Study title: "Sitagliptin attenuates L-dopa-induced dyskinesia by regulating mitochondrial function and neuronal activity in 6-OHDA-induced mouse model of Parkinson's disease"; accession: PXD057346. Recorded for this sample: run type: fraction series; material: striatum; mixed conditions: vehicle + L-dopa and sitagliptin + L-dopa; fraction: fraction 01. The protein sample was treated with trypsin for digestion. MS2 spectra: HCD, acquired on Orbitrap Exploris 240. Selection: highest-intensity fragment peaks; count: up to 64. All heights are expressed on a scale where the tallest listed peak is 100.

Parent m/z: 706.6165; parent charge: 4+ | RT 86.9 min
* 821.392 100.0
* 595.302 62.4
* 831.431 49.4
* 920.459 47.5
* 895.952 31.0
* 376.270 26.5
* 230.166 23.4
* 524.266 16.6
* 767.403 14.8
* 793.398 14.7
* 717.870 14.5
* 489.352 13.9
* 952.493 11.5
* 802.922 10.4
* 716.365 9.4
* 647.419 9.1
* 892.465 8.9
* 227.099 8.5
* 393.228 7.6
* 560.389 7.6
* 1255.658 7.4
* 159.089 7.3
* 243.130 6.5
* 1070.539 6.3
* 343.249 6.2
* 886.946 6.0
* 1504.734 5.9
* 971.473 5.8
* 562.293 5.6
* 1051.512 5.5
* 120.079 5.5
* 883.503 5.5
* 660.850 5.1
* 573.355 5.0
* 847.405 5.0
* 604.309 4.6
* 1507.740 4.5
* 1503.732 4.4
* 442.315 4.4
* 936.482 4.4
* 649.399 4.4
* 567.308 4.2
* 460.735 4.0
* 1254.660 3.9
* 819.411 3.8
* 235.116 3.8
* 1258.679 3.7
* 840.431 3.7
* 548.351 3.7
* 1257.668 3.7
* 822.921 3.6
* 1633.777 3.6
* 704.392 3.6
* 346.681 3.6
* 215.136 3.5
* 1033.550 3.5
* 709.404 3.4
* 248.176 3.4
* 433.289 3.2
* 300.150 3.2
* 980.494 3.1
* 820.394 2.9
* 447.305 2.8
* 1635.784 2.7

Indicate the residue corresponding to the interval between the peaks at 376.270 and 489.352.
For a gap of 113.082, the match is leucine or isoleucine (L/I), with residue mass 113.084.

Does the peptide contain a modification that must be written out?
Yes - a TMT 6/10/11-plex tag on the N-terminus, carbamidomethylation on C16 and a TMT 6/10/11-plex tag on K21.

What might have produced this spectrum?
1. (tmt)-YMAPEVLEGAVNLRDC(cam)ESALK(tmt) (99%)

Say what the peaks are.
215.14 -> int. LE-CO, 227.10 -> int. PE, 230.17 -> cleaved tag, 243.13 -> int. LE, 300.15 -> int. LEG, 376.27 -> y1, 393.23 -> b1, 489.35 -> y2, 524.27 -> b2, 560.39 -> y3, 567.31 -> a3, 595.30 -> b3, 604.31 -> y8++, 647.42 -> y4, 660.85 -> y9++, 717.87 -> y10++, 767.40 -> y11++, 793.40 -> a5, 802.92 -> y12++, 821.39 -> b5, 822.92 -> y13-NH3++, 831.43 -> y13++, 886.95 -> y14-H2O++, 892.47 -> a6, 895.95 -> y14++, 920.46 -> b6, 936.48 -> y6, 952.49 -> y15++, 1033.55 -> b7, 1051.51 -> y7

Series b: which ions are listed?
b1, b2, b3, b5, b6 and b7.